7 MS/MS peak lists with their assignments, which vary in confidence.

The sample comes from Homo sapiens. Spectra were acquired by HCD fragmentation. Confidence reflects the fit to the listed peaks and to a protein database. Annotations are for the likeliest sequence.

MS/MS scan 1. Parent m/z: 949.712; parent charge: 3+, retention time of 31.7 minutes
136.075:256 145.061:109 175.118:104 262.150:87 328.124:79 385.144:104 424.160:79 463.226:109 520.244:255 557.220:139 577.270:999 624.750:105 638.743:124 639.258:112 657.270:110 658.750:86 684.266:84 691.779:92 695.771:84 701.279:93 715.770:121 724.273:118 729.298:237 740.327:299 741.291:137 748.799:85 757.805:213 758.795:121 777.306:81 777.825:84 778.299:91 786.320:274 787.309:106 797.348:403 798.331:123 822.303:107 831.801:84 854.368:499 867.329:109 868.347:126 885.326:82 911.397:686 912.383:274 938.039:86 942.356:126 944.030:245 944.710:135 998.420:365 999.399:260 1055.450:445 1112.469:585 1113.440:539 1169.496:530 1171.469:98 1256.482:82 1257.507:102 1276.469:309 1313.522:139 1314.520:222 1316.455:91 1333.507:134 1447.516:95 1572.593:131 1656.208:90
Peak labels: 175.118 [y1] | 262.150 [y2] | 463.226 [y5] | 520.244 [y6] | 577.270 [y7] | 740.327 [y8] | 797.348 [y9] | 854.368 [y10] | 911.397 [y11] | 998.420 [y12] | 1055.450 [y13] | 1112.469 [y14] | 1169.496 [y15] | 1313.522 [y17] | 657.270 [y17++] | 729.298 [y19++] | 757.805 [y20++] | 786.320 [y21++] | 145.061 [b2] | 684.266 [b9] | 741.291 [b10] | 885.326 [b12] | 942.356 [b13] | 999.399 [b14] | 1113.440 [b15] | 557.220 [b15++] | 1276.469 [b16] | 638.743 [b16++] | 1333.507 [b17] | 695.771 [b18++] | 724.273 [b19++] | 868.347 [b23++] | 691.779 [y18-H2O++] | 748.799 [y20-H2O++] | 777.306 [y21-H2O++] | 777.825 [y21-NH3++] | 1314.520 [y34-H2O++] | 328.124 [b5-H2O] | 385.144 [b6-H2O] | 867.329 [b12-H2O] | 1316.455 [b17-NH3] | 658.750 [b17-NH3++] | 715.770 [b19-NH3++] | 758.795 [b20-H2O++] | 787.309 [b21-H2O++] | 1256.482 [b34-NH3++] | 944.030 [p-NH3+++] | 136.075 [imm Y]
Assignment: SGGSGGGHSGGSGGNYGGGSGSGGGSGGGYGGGSGSR - almost certain
Bonds covered: 25 of 36

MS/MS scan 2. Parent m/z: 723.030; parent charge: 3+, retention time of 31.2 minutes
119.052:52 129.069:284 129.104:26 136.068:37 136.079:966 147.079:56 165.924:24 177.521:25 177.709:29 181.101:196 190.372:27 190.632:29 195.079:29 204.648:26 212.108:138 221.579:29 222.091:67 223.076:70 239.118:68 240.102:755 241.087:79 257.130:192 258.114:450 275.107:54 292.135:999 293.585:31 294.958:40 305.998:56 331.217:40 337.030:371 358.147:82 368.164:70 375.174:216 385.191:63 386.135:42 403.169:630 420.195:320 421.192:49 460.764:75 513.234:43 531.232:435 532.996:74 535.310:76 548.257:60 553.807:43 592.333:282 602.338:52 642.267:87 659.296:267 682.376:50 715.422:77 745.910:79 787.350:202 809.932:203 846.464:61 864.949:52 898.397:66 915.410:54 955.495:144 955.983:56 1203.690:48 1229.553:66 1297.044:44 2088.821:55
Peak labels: 915.410 [y7] | 955.495 [y15++] | 513.234 [b4] | 898.397 [y7-NH3] | 239.118 [b2-H2O] | 240.102 [b2-NH3] | 368.164 [b3-NH3] | 809.932 [b13-NH3++]
Assignment: QQQQEALRRLQQQQQQQ picked at isotope +1 - less likely / Q(+0.98)QQQEALRRLQQQQQQQ - less likely

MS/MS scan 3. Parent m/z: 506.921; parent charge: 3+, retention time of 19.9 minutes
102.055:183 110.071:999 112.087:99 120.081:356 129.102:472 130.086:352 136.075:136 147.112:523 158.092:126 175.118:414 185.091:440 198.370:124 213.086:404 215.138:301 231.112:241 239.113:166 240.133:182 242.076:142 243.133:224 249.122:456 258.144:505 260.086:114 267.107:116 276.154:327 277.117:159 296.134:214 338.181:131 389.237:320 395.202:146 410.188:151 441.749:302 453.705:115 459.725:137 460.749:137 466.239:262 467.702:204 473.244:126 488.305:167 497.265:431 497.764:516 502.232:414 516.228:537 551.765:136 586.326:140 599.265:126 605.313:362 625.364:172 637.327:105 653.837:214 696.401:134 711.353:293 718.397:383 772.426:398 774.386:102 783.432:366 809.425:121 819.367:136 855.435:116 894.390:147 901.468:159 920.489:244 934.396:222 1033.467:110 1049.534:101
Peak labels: 147.112 [y1] | 276.154 [y2] | 389.237 [y3] | 488.305 [y4] | 625.364 [y5] | 696.401 [y6] | 783.432 [y7] | 920.489 [y8] | 460.749 [y8++] | 1049.534 [y9] | 653.837 [y12++] | 711.353 [y13++] | 213.086 [b2] | 599.265 [b6] | 894.390 [b9] | 516.228 [b10++] | 129.102 [y1-H2O] | 130.086 [y1-NH3] | 258.144 [y2-H2O] | 185.091 [a2] | 215.138 [internal LE-CO] | 239.113 [internal EH-CO] | 242.076 [internal DSG-H2O] | 243.133 [internal LE] | 260.086 [internal DSG] | 267.107 [internal EH] | 296.134 [internal HSA] | 395.202 [internal SAHV] | 102.055 [imm E] | 110.071 [imm H]
Assignment: PDSGLEHSAHVLEK - almost certain
Bonds covered: 11 of 13

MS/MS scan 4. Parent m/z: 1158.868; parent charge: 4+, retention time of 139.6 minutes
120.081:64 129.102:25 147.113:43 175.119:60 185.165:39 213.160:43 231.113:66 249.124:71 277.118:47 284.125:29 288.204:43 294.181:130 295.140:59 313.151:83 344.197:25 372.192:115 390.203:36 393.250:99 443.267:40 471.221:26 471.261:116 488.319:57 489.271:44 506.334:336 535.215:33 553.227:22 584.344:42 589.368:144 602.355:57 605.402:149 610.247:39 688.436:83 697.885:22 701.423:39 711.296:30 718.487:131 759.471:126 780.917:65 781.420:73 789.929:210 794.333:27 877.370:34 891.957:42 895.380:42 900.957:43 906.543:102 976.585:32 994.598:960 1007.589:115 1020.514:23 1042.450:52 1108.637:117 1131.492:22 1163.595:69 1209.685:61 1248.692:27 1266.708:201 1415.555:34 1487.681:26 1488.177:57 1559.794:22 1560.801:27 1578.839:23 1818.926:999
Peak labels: 175.119 [y1] | 288.204 [y2] | 488.319 [y4] | 589.368 [y5] | 688.436 [y6] | 759.471 [y7] | 906.543 [y8] | 1007.589 [y9] | 1108.637 [y10] | 1209.685 [y11] | 1266.708 [y12] | 697.885 [y13++] | 1578.839 [y15] | 789.929 [y15++] | 213.160 [b2] | 1248.692 [y12-H2O] | 780.917 [y15-H2O++] | 781.420 [y15-NH3++] | 1818.926 [y17-NH3] | 185.165 [a2] | 231.113 [internal TF-H2O] | 249.124 [internal TF] | 295.140 [internal PSQ-H2O] | 313.151 [internal PSQ] | 471.221 [internal PSQGT] | 120.081 [imm F]
Assignment: VLVRWLQGSQELPREKYLTWASRQEPSQGTTTFAVTSILR - highly likely
Bonds covered: 14 of 39

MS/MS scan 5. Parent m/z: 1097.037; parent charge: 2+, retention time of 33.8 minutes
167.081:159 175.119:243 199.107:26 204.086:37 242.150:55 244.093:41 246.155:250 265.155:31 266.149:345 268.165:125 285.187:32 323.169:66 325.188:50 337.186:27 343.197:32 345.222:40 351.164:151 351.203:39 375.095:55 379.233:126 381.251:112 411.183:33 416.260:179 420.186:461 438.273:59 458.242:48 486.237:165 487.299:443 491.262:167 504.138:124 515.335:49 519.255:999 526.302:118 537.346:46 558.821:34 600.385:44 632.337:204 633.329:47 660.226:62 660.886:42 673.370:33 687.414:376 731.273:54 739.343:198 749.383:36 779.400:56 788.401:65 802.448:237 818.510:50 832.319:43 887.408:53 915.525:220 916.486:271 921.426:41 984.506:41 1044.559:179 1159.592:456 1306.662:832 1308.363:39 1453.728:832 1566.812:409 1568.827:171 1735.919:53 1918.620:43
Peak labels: none made
Assignment: (+43.01)-AAAPC(+57.02)IIFFDELDSLAPSRG - about even

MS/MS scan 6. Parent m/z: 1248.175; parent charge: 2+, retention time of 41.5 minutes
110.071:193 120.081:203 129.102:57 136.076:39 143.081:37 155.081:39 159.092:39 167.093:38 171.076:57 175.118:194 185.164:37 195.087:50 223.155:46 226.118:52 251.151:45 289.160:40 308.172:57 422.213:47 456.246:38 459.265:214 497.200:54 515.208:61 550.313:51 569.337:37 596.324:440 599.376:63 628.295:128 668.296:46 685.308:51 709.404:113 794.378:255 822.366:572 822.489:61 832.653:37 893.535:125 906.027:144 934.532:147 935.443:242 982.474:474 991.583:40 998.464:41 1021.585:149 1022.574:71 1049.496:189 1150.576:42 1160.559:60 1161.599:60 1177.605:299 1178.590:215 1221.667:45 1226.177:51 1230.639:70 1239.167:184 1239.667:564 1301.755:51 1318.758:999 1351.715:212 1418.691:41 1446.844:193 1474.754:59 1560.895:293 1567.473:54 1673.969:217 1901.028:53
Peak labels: 175.118 [y1] | 289.160 [y2] | 459.265 [y4] | 596.324 [y5] | 709.404 [y6] | 822.489 [y7] | 893.535 [y8] | 1021.585 [y9] | 1318.758 [y12] | 1446.844 [y13] | 1560.895 [y14] | 1673.969 [y15] | 906.027 [y16++] | 934.532 [y17++] | 515.208 [b5] | 628.295 [b6] | 685.308 [b7] | 822.366 [b8] | 935.443 [b9] | 1049.496 [b10] | 1177.605 [b11] | 1474.754 [b14] | 497.200 [b5-H2O] | 668.296 [b7-NH3] | 1160.559 [b11-NH3] | 794.378 [a8] | 1239.167 [p-H2O++] | 1239.667 [p-NH3++] | 167.093 [internal GH-CO] | 195.087 [internal GH] | 223.155 [internal HL-CO] | 251.151 [internal HL] | 308.172 [internal LGH] | 422.213 [internal NLGH] | 110.071 [imm H]
Assignment: (-17.03)-QTTSNLGHLNKPSIQALIHGLNR - almost certain
Bonds covered: 15 of 22

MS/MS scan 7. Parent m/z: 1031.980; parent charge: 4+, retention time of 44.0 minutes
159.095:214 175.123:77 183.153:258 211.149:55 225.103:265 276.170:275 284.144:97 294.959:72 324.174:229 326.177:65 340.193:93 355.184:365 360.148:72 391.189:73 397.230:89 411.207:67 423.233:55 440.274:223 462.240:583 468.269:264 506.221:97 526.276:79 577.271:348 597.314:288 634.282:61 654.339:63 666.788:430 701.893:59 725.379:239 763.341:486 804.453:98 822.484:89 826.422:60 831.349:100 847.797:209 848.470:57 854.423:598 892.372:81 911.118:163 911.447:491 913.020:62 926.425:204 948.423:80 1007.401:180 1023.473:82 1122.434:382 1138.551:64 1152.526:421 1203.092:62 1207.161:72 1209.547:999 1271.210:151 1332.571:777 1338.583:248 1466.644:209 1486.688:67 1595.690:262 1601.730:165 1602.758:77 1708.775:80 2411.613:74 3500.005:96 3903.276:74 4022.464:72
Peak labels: 175.123 [y1] | 276.170 [y2] | 462.240 [y4] | 577.271 [y5] | 926.425 [y7] | 1152.526 [y9] | 1209.547 [y10] | 1338.583 [y11] | 1466.644 [y12] | 1595.690 [y13] | 1708.775 [y14] | 1023.473 [y17-NH3++] | 159.095 [imm W]
Assignment: TQFVRFDSDAASPRTEPRAPWIEQEGPEYWDGETR picked at isotope +1 - about even / TQ(+0.98)FVRFDSDAASPRTEPRAPWIEQEGPEYWDGETR - less likely
The 1 Da shift has two readings: isotope or deamidation.